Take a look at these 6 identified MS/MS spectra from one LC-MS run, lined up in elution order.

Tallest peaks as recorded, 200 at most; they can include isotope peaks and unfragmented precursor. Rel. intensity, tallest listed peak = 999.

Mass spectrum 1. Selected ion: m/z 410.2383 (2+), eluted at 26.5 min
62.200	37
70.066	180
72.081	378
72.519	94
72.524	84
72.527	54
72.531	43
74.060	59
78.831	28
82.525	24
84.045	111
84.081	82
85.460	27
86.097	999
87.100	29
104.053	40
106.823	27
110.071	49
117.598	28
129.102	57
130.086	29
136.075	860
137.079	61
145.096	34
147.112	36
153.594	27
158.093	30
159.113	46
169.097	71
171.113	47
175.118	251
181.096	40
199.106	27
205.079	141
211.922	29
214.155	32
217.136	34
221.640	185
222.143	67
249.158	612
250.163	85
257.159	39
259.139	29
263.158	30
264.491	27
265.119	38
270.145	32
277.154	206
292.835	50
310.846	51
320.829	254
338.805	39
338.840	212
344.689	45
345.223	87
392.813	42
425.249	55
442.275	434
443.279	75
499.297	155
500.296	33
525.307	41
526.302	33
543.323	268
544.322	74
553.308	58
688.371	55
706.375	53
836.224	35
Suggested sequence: LYTPAVR - 0.99
Assigned peaks:
70.066 imm P
72.081 imm V
74.060 imm T
86.097 imm L/I
87.100 imm L/I M+1
136.075 imm Y
137.079 imm Y M+1
158.093 y1-NH3
169.097 internal PA
171.113 internal AV
175.118 y1
181.096 internal TP-H2O
199.106 internal TP
221.640 y4(2+)
222.143 y4(2+) M+1
249.158 a2
250.163 a2 M+1
257.159 y2-NH3
263.158 y5-H2O(2+)
265.119 internal YT
270.145 internal TPA
277.154 b2
344.689 y6-H2O(2+)
345.223 y3
425.249 y4-NH3
442.275 y4
443.279 y4 M+1
525.307 y5-H2O
526.302 y5-NH3
543.323 y5
544.322 y5 M+1
688.371 y6-H2O

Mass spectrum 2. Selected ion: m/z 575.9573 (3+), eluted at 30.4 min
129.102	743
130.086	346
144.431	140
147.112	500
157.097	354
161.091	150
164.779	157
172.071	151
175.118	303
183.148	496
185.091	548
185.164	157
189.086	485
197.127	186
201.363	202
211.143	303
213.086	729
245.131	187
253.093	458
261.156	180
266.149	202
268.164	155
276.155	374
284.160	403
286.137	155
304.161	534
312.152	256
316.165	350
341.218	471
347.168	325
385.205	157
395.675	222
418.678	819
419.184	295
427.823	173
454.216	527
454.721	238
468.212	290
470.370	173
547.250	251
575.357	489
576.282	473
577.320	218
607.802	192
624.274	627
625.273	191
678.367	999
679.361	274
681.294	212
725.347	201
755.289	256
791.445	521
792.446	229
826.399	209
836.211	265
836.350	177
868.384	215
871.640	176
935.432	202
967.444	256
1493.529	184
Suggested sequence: HDKDGAPDVITTTVEK - 0.90
Assigned peaks:
129.102 y1-H2O
130.086 y1-NH3
147.112 y1
253.093 b2
276.155 y2
312.152 internal PDV
418.678 b8(2+)
419.184 b8(2+) M+1
468.212 b9(2+)
624.274 b6
625.273 b6 M+1
678.367 y6
791.445 y7
792.446 y7 M+1
836.350 b8
935.432 b9

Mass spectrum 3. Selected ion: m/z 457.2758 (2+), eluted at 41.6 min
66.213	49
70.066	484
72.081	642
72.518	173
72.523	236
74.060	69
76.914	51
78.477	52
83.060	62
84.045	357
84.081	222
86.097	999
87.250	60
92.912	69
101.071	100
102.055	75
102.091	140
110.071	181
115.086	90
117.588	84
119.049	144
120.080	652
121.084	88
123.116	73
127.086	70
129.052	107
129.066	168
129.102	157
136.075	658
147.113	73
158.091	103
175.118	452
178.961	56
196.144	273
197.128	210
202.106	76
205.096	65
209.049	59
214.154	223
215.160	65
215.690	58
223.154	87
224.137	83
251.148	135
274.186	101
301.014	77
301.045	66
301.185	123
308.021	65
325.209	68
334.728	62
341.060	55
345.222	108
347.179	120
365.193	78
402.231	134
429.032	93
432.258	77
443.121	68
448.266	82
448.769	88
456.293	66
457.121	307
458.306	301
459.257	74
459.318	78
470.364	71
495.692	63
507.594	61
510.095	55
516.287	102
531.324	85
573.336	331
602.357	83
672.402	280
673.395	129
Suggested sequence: QIVDLAVR - 0.99
Assigned peaks:
72.081 imm V
84.045 imm Q-NH3
86.097 imm L/I
101.071 a1
158.091 y1-NH3
175.118 y1
214.154 a2
215.160 a2 M+1
224.137 b2-H2O
274.186 y2
345.222 y3
448.266 p-H2O(2+)
448.769 p-NH3(2+)
573.336 y5
672.402 y6

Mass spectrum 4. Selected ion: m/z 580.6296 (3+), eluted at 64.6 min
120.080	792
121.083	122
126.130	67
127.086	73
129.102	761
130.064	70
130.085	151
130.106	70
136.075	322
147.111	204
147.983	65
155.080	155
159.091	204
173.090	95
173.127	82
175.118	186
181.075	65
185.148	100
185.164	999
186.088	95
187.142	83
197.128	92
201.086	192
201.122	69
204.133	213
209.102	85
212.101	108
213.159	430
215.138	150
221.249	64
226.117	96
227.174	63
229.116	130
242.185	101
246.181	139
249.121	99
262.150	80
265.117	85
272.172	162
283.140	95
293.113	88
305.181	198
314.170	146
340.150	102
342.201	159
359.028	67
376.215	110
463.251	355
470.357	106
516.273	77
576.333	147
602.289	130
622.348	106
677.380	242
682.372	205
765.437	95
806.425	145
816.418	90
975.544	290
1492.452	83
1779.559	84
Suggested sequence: IVEYFGPGAETISATGK - 0.99
Assigned peaks:
120.080 imm F
121.083 imm F M+1
127.086 internal GP-CO
129.102 y1-H2O
130.085 y1-NH3
130.106 y1-H2O M+1
136.075 imm Y
147.111 y1
155.080 internal GP
173.090 internal AT
173.127 internal IS-CO
185.164 a2
187.142 internal TI-CO
197.128 internal TI-H2O
201.086 internal AE
201.122 internal IS
204.133 y2
212.101 internal GPG
213.159 b2
215.138 internal TI
226.117 internal PGA
229.116 internal VE
265.117 internal EY-CO
283.140 internal GPGA
293.113 internal EY
305.181 y3
342.201 b3
376.215 y4
463.251 y5
516.273 y11(2+)
576.333 y6
677.380 y7
806.425 y8

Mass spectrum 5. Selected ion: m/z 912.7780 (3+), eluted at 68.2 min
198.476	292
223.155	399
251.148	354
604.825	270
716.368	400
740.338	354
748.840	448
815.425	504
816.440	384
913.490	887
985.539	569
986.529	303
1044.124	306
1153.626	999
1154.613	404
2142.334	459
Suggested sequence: HLFRPDEAAESQDSPAGLVQQGLDR - 0.90
Assigned peaks:
223.155 a2
251.148 b2
716.368 y6
748.840 b13(2+)
815.425 y7
985.539 y9
1153.626 y11

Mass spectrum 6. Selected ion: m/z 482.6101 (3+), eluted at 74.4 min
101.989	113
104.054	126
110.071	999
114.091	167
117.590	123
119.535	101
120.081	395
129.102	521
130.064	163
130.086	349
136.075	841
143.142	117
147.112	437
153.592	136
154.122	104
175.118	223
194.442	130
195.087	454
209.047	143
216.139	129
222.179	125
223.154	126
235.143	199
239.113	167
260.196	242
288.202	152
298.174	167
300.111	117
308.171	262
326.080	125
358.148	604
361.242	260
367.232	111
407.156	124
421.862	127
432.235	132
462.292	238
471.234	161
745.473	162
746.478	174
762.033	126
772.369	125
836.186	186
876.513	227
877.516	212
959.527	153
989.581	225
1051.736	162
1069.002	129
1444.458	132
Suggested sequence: VYGHLMGLLTTLK - 0.99
Assigned peaks:
104.054 imm M
110.071 imm H
129.102 y1-H2O
130.086 y1-NH3
136.075 imm Y
147.112 y1
235.143 a2
260.196 y2
308.171 internal GHL
358.148 internal YGH
361.242 y3
462.292 y4
471.234 internal YGHL
745.473 y7
876.513 y8
877.516 y8 M+1

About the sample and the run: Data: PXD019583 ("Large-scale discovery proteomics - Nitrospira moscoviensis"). Sample from Nitrospira moscoviensis. Conditions of this sample: run type: fraction series; strain: M-1; genome: NZ_CP011801.1; material: cells; medium: NOB mineral salts medium with nitrite; setting: membrane bioreactor, steady state; extract: soluble protein fraction, high pH reversed-phase fractionated; fraction: high pH fraction 8. enzyme=trypsin. Data were collected on Q Exactive.